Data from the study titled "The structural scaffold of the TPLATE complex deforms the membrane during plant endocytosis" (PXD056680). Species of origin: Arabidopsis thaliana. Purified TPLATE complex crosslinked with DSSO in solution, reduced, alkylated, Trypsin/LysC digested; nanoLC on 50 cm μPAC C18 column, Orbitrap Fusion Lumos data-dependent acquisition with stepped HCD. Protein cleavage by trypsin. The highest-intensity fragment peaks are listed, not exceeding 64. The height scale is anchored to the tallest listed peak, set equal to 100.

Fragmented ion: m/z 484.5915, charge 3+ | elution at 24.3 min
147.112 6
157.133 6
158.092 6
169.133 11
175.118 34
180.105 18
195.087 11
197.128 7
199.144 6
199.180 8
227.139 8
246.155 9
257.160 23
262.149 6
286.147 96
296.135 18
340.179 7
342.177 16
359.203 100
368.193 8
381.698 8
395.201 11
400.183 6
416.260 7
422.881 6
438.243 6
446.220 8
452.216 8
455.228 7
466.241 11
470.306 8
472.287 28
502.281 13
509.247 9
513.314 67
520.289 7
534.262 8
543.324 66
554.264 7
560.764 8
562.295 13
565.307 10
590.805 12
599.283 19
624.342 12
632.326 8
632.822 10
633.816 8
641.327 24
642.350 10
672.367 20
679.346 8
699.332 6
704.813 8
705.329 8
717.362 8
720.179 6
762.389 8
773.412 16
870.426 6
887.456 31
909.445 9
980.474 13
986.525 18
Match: [+57.0215]-LTGHVNTEALPSR
Posterior probability: 0.80
Measured neutral mass: 1450.753 Da
Marked peaks: y1-NH3 = 158.092 | y1 = 175.118 | y3(2+) = 180.105 | internal-GH = 195.087 | y2 = 262.149 | internal-TGH = 296.135 | b6(2+) = 340.179 | y3-NH3 = 342.177 | y3 = 359.203 | b7-H2O(2+) = 381.698 | internal-TGHV = 395.201 | a4 = 438.243 | b8-H2O(2+) = 446.220 | b8(2+) = 455.228 | b4 = 466.241 | y4 = 472.287 | y5 = 543.324 | y10(2+) = 562.295 | b5 = 565.307 | y11(2+) = 590.805 | y12-H2O(2+) = 632.326 | y12-NH3(2+) = 632.822 | y12(2+) = 641.327 | y6 = 672.367 | b6 = 679.346 | b7-H2O = 762.389 | y7 = 773.412 | y8-NH3 = 870.426 | y8 = 887.456 | b8 = 909.445 | b9 = 980.474 | y9 = 986.525